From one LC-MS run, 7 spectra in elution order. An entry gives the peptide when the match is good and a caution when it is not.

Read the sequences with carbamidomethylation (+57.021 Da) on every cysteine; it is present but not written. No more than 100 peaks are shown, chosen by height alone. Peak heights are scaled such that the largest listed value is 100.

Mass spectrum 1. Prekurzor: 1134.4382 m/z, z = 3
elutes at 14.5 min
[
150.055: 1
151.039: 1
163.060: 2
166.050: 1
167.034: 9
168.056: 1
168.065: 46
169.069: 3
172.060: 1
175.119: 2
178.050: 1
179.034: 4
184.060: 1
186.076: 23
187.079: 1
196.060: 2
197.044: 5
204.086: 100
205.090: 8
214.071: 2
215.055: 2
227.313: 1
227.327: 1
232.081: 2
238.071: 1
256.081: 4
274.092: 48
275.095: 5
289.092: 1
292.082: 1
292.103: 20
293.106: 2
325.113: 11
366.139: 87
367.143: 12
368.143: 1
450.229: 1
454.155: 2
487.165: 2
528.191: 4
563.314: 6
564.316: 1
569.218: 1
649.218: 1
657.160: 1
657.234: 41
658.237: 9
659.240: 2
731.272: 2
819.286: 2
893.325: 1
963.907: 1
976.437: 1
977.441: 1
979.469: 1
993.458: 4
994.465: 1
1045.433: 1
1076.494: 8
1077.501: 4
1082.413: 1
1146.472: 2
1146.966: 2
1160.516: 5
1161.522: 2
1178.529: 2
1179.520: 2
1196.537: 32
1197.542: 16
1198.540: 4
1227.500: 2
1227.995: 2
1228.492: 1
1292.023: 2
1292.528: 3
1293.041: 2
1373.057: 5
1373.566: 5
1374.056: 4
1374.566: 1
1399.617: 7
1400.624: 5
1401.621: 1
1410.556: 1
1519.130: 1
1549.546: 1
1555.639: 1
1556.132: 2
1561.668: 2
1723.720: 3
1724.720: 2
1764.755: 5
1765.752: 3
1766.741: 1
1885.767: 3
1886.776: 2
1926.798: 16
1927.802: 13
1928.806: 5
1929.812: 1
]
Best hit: N(+2407.85)NSDISSTR (prob. 0.90)
Chemical formula: C129H213N21O84
Theoretical neutral mass: 3400.3041 Da
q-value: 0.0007
Neutral mass: 3400.293 Da
Order not shown by the fragments: N1-D4, S6-T8
Peak labels: 168.065 HexNAc-2H2O, 169.069 HexNAc-2H2O isotope, 175.119 y1, 186.076 HexNAc-H2O, 187.079 HexNAc-H2O isotope, 204.086 HexNAc, 205.090 HexNAc isotope, 274.092 NeuAc-H2O, 275.095 NeuAc-H2O isotope, 292.103 NeuAc, 293.106 NeuAc isotope, 366.139 HexHexNAc, 367.143 HexHexNAc isotope, 368.143 HexHexNAc 2nd isotope, 450.229 y4, 528.191 Hex2HexNAc, 563.314 y5, 564.316 y5 isotope, 657.234 HexHexNAcNeuAc, 658.237 HexHexNAcNeuAc isotope, 659.240 HexHexNAcNeuAc 2nd isotope, 993.458 Y0, 994.465 Y0 isotope, 1196.537 Y1, 1197.542 Y1 isotope, 1198.540 Y1 2nd isotope, 1399.617 Y2, 1400.624 Y2 isotope, 1401.621 Y2 2nd isotope, 1561.668 Y3, 1723.720 Y4, 1724.720 Y4 isotope, 1885.767 Y5, 1886.776 Y5 isotope

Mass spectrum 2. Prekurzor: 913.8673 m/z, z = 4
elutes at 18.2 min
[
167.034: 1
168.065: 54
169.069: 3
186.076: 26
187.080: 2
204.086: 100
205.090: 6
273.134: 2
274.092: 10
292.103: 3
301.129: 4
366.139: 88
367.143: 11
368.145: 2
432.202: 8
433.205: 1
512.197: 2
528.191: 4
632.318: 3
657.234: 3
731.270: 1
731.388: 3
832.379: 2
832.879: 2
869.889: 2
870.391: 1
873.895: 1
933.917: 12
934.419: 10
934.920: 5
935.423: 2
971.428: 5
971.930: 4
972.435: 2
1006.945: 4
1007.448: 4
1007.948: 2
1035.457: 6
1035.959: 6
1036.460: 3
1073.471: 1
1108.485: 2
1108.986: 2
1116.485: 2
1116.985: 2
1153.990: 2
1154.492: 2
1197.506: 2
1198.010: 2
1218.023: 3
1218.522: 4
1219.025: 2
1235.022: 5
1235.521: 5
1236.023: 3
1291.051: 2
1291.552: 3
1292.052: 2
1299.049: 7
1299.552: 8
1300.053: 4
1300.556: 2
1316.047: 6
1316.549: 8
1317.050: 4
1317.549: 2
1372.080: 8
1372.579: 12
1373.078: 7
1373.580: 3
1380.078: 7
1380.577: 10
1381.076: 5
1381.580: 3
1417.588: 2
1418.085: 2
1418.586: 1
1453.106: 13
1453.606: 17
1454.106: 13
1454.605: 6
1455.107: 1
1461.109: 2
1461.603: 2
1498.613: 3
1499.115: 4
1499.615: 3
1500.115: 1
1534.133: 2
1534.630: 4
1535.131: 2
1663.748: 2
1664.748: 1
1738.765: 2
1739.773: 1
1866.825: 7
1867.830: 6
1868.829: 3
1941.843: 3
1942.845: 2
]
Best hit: HYTNSSQDVTVPCR plus an N-glycan near 1988 Da; its composition is open, taking the precursor as the M+1 isotope peak (prob. 0.90)
Neutral mass: 3651.440 Da
Peak labels: 168.065 HexNAc-2H2O, 169.069 HexNAc-2H2O isotope, 186.076 HexNAc-H2O, 187.080 HexNAc-H2O isotope, 204.086 HexNAc, 205.090 HexNAc isotope, 273.134 a2, 301.129 b2, 366.139 HexHexNAc, 367.143 HexHexNAc isotope, 368.145 HexHexNAc 2nd isotope, 432.202 y3, 433.205 y3 isotope, 528.191 Hex2HexNAc, 632.318 y5, 731.388 y6, 832.379 Y0²⁺, 832.879 Y0²⁺ isotope, 933.917 Y1²⁺, 934.419 Y1²⁺ isotope, 934.920 Y1²⁺ 2nd isotope, 935.423 Y1²⁺ 3rd isotope, 1035.457 Y2²⁺, 1035.959 Y2²⁺ isotope, 1036.460 Y2²⁺ 2nd isotope, 1116.485 Y3²⁺, 1116.985 Y3²⁺ isotope, 1197.506 Y4²⁺, 1198.010 Y4²⁺ isotope, 1663.748 Y0, 1664.748 Y0 isotope, 1866.825 Y1, 1867.830 Y1 isotope, 1868.829 Y1 2nd isotope

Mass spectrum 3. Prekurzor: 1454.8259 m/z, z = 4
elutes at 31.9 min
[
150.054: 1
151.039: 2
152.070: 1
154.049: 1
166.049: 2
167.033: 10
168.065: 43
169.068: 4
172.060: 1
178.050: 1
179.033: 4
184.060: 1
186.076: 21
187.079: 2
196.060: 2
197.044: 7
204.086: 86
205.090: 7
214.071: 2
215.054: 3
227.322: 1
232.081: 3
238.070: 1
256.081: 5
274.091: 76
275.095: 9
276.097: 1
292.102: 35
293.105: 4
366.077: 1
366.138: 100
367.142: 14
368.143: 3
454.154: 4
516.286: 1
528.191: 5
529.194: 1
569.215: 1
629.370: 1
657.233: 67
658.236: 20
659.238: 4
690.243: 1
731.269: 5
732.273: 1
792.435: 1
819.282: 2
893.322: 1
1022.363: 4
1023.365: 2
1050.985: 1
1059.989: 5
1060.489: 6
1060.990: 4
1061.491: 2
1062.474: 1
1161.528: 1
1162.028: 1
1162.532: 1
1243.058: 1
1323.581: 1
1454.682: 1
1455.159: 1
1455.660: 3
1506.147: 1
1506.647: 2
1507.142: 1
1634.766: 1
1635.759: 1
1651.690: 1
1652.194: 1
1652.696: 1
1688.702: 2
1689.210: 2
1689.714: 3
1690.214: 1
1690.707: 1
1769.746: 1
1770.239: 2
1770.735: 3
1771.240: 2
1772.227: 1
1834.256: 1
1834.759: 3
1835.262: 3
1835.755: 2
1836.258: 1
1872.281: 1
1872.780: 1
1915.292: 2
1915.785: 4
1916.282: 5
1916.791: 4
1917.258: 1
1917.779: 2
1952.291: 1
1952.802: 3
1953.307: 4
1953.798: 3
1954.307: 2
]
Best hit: no confident match
Neutral mass: 5815.274 Da

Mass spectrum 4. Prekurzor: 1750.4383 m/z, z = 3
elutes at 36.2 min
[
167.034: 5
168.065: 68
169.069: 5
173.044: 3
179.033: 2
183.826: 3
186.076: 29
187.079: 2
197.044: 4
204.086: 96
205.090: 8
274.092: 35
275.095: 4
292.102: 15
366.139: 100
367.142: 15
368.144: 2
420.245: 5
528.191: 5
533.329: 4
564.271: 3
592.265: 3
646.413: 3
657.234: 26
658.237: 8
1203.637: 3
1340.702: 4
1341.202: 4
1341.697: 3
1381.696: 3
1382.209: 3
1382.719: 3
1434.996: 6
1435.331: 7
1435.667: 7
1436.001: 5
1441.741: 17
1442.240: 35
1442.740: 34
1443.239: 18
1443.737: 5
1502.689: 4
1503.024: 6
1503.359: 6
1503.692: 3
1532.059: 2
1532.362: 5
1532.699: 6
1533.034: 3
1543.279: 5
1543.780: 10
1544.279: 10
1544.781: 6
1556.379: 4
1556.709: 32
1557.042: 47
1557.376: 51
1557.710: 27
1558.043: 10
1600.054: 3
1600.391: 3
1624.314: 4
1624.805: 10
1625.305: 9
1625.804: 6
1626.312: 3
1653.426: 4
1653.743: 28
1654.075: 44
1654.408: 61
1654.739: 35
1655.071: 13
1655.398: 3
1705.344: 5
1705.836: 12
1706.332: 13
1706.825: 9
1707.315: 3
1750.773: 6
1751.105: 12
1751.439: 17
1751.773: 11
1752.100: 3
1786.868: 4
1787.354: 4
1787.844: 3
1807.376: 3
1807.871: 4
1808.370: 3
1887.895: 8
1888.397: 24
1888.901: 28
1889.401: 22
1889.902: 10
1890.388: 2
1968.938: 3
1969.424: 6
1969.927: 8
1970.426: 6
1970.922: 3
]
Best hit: MVSHHN(+2569.90)LTTGATLINEQWLLTTAK (prob. 0.90)
Chemical formula: C216H350N40O107S
Theoretical neutral mass: 5248.2897 Da
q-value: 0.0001
Neutral mass: 5248.293 Da
Order not shown by the fragments: M1-H5, N6-I14, N15-W18, T21-K24
Peak labels: 168.065 HexNAc-2H2O, 169.069 HexNAc-2H2O isotope, 186.076 HexNAc-H2O, 187.079 HexNAc-H2O isotope, 204.086 HexNAc, 205.090 HexNAc isotope, 274.092 NeuAc-H2O, 275.095 NeuAc-H2O isotope, 292.102 NeuAc, 366.139 HexHexNAc, 367.142 HexHexNAc isotope, 368.144 HexHexNAc 2nd isotope, 420.245 y4, 528.191 Hex2HexNAc, 533.329 y5, 564.271 a5, 592.265 b5, 646.413 y6, 657.234 HexHexNAcNeuAc, 658.237 HexHexNAcNeuAc isotope, 1203.637 y10, 1441.741 Y1²⁺, 1442.240 Y1²⁺ isotope, 1442.740 Y1²⁺ 2nd isotope, 1443.239 Y1²⁺ 3rd isotope, 1543.279 Y2²⁺, 1543.780 Y2²⁺ isotope, 1544.279 Y2²⁺ 2nd isotope, 1544.781 Y2²⁺ 3rd isotope, 1624.314 Y3²⁺, 1624.805 Y3²⁺ isotope, 1625.305 Y3²⁺ 2nd isotope, 1625.804 Y3²⁺ 3rd isotope, 1705.344 Y4²⁺, 1705.836 Y4²⁺ isotope, 1706.332 Y4²⁺ 2nd isotope, 1706.825 Y4²⁺ 3rd isotope

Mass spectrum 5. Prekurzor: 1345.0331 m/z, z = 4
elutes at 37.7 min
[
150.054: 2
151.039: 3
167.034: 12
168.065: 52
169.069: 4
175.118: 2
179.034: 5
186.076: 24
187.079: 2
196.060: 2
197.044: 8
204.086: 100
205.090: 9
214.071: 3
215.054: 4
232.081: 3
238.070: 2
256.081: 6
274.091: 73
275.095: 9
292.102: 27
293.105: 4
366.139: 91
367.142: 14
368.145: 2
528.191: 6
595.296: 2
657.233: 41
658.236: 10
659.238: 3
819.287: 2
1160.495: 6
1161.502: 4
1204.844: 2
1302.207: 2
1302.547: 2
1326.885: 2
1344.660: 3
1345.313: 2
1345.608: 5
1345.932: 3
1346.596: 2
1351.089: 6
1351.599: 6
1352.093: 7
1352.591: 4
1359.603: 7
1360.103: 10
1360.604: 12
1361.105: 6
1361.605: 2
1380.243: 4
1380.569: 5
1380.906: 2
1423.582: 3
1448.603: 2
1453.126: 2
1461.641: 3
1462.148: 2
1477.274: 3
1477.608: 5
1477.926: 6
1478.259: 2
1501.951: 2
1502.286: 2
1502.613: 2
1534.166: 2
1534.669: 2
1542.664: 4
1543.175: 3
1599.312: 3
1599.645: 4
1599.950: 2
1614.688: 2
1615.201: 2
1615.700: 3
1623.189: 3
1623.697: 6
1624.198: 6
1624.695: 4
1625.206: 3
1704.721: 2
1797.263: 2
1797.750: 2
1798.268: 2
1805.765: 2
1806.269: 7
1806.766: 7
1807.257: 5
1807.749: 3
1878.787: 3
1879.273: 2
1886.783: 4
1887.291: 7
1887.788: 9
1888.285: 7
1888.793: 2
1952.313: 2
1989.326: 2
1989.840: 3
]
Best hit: no peptide assigned
Neutral mass: 5376.103 Da

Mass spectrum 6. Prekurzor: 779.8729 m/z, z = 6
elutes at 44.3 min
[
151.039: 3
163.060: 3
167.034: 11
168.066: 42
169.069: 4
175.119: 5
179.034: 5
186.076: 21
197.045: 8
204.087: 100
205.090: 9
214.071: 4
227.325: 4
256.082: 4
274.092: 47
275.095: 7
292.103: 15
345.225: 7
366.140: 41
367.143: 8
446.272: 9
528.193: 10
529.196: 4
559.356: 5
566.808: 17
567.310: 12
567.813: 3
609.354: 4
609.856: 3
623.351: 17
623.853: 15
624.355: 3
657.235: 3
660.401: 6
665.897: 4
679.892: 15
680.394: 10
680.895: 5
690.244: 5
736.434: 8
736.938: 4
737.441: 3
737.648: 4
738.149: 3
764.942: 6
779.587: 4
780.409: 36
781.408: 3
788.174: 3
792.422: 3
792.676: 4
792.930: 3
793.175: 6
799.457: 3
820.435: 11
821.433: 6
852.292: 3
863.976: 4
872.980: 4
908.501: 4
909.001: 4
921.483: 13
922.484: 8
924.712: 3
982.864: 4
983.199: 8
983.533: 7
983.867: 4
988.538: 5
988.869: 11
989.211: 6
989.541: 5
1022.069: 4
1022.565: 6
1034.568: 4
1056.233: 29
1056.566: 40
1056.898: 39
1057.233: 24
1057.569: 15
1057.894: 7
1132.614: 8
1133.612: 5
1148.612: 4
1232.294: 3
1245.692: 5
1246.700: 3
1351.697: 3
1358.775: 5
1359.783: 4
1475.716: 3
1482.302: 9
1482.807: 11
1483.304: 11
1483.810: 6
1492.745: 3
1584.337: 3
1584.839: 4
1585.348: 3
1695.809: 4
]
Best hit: LSLHRPALEDLLLGSEAN(+1710.60)LTCTLTGLR (prob. 0.90)
Chemical formula: C193H325N41O89S
Theoretical neutral mass: 4673.1886 Da
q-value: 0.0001
Neutral mass: 4673.194 Da
Order not shown by the fragments: L1-D10, S15-E16, G25-L26
Peak labels: 168.066 HexNAc-2H2O, 169.069 HexNAc-2H2O isotope, 175.119 y1, 186.076 HexNAc-H2O, 204.087 HexNAc, 205.090 HexNAc isotope, 274.092 NeuAc-H2O, 275.095 NeuAc-H2O isotope, 292.103 NeuAc, 345.225 y3, 366.140 HexHexNAc, 367.143 HexHexNAc isotope, 446.272 y4, 528.193 Hex2HexNAc, 529.196 Hex2HexNAc isotope, 559.356 y5, 566.808 b10²⁺, 567.310 b10²⁺ isotope, 567.813 b10²⁺ 2nd isotope, 623.351 b11²⁺, 623.853 b11²⁺ isotope, 624.355 b11²⁺ 2nd isotope, 657.235 HexHexNAcNeuAc, 660.401 y6, 679.892 b12²⁺, 680.394 b12²⁺ isotope, 680.895 b12²⁺ 2nd isotope, 736.434 b13²⁺, 736.938 b13²⁺ isotope, 737.441 b13²⁺ 2nd isotope, 764.942 b14²⁺, 792.422 Y1⁴⁺, 792.676 Y1⁴⁺ isotope, 792.930 Y1⁴⁺ 2nd isotope, 793.175 Y1⁴⁺ 3rd isotope, 799.457 b15-H2O²⁺, 820.435 y7, 821.433 y7 isotope, 863.976 b16-H2O²⁺, 872.980 b16²⁺, 908.501 b17²⁺, 909.001 b17²⁺ isotope, 921.483 y8, 922.484 y8 isotope, 988.538 Y0³⁺, 988.869 Y0³⁺ isotope, 989.211 Y0³⁺ 2nd isotope, 989.541 Y0³⁺ 3rd isotope, 1022.069 b19²⁺, 1022.565 b19²⁺ isotope, 1034.568 y9, 1056.233 Y1³⁺, 1056.566 Y1³⁺ isotope, 1056.898 Y1³⁺ 2nd isotope, 1057.233 Y1³⁺ 3rd isotope, 1132.614 b10, 1133.612 b10 isotope, 1148.612 y10, 1245.692 b11, 1246.700 b11 isotope, 1358.775 b12, 1359.783 b12 isotope, 1475.716 y14-NH3, 1482.302 Y0²⁺, 1482.807 Y0²⁺ isotope, 1483.304 Y0²⁺ 2nd isotope, 1483.810 Y0²⁺ 3rd isotope, 1492.745 y14

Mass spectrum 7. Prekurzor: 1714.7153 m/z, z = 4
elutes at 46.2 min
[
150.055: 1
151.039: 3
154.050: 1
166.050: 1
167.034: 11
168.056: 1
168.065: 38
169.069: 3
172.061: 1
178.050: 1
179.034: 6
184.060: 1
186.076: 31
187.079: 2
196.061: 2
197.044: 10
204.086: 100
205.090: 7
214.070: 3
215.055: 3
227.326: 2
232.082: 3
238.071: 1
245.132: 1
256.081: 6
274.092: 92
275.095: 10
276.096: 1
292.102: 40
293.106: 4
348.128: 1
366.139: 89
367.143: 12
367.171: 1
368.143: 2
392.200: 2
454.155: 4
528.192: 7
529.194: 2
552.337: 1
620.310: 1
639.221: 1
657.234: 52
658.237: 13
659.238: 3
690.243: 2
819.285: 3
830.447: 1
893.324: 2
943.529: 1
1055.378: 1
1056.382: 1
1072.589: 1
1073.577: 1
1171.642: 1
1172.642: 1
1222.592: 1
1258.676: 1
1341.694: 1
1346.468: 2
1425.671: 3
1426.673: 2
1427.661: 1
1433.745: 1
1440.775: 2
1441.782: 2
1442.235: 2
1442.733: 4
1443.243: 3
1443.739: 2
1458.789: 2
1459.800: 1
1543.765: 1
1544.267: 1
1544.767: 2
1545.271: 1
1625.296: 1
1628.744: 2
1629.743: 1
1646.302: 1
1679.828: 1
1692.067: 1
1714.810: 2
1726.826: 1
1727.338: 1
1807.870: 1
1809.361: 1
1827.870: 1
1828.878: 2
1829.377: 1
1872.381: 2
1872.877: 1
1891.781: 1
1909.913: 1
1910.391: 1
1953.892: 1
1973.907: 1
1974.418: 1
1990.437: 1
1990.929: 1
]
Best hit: MLFVEPILEVSSLPTTNSTTNSATK carrying about 4174 Da of N-glycan of unsettled composition, taking the precursor as the M+1 isotope peak (prob. 0.90)
Neutral mass: 6854.832 Da
Peak labels: 168.065 HexNAc-2H2O, 169.069 HexNAc-2H2O isotope, 186.076 HexNAc-H2O, 187.079 HexNAc-H2O isotope, 204.086 HexNAc, 205.090 HexNAc isotope, 245.132 b2, 274.092 NeuAc-H2O, 275.095 NeuAc-H2O isotope, 276.096 NeuAc-H2O 2nd isotope, 292.102 NeuAc, 293.106 NeuAc isotope, 366.139 HexHexNAc, 367.143 HexHexNAc isotope, 368.143 HexHexNAc 2nd isotope, 392.200 b3, 528.192 Hex2HexNAc, 529.194 Hex2HexNAc isotope, 552.337 int PILEV, 657.234 HexHexNAcNeuAc, 658.237 HexHexNAcNeuAc isotope, 659.238 HexHexNAcNeuAc 2nd isotope, 830.447 b7, 943.529 b8, 1171.642 b10, 1172.642 b10 isotope, 1222.592 y12, 1440.775 b13-H2O, 1441.782 b13-H2O isotope, 1442.235 Y1²⁺, 1442.733 Y1²⁺ isotope, 1443.243 Y1²⁺ 2nd isotope, 1443.739 Y1²⁺ 3rd isotope, 1458.789 b13, 1459.800 b13 isotope, 1543.765 Y2²⁺, 1544.267 Y2²⁺ isotope, 1544.767 Y2²⁺ 2nd isotope, 1545.271 Y2²⁺ 3rd isotope

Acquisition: Proteins digested either in solution (ISD) or by protein aggregation capture (PAC); optional plasma pretreatments coded SMSC and RPR; LC-MS/MS proteomics. Sample conditions: material: plasma. The digest was prepared with trypsin. Fragmentation | HCD.